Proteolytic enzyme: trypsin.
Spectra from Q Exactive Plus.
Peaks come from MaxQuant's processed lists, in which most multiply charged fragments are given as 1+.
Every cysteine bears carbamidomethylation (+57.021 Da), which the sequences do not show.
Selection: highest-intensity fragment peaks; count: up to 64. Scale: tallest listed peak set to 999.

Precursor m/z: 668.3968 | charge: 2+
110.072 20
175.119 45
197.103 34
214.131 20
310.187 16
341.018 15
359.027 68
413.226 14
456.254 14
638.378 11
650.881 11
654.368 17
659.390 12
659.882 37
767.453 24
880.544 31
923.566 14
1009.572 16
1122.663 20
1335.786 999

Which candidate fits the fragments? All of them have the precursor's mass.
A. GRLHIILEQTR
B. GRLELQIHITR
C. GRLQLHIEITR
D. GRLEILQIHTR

D. The b and y ion matches total 4 for A, 7 for B, 4 for C and 10 for D.

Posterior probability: 99%
Peak annotations:
110.072,imm H
175.119,y1
197.103,b2-NH3
214.131,b2
310.187,b3-NH3
413.226,y3
456.254,b4
654.368,y5
659.390,precursor-H2O 2+
659.882,precursor-NH3 2+
767.453,y6
880.544,y7
923.566,b8
1009.572,y8
1122.663,y9
1335.786,precursor